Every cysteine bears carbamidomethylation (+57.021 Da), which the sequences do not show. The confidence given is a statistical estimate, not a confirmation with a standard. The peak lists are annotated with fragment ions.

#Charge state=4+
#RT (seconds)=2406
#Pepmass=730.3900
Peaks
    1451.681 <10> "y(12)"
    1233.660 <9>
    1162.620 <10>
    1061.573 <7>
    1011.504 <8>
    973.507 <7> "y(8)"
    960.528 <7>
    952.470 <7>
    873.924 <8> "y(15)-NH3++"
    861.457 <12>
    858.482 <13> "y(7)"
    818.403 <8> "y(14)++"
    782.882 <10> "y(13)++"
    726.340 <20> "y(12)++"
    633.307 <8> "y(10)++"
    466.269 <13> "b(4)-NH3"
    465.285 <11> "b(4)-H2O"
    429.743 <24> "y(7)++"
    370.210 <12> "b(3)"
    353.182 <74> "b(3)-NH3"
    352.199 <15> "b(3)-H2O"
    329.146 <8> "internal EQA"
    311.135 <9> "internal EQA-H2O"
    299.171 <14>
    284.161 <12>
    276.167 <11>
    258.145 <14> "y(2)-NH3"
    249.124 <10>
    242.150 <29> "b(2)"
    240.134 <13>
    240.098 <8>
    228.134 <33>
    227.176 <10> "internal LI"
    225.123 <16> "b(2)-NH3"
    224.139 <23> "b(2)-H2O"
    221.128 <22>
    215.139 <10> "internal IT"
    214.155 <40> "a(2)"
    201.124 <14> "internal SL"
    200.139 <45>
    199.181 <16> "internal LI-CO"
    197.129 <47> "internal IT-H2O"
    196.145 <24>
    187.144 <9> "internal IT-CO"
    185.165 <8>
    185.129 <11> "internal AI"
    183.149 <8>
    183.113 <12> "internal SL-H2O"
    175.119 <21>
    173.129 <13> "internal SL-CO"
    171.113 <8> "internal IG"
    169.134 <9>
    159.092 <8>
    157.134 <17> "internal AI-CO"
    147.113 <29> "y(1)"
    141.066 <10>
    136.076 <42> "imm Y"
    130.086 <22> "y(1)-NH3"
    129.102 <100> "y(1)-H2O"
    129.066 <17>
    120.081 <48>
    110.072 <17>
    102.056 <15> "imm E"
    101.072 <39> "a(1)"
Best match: QLQLITSLKEQAIGEYEDLRAENQK at M+1
Match probability: 90%
Calculated monoisotopic mass: 2916.5193 Da; Explained intensity: 66%; Cleavages seen: 9 of 24; Protein: Shootin-1 (SHTN1, A0MZ66); Taxon: Homo sapiens; Observed mass: 2917.531 Da (M+1 peak); Order not fixed by the main ion series: Q1-L2, L4-Q11, G14-E15, Y16-E17, L19-Q24

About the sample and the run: The biological source of the sample is Homo sapiens. Conditions of this sample: material: breast tumor biopsy tissue; clinical group: breast adenocarcinoma. Proteins were proteolysed with trypsin. Dissociation method: HCD.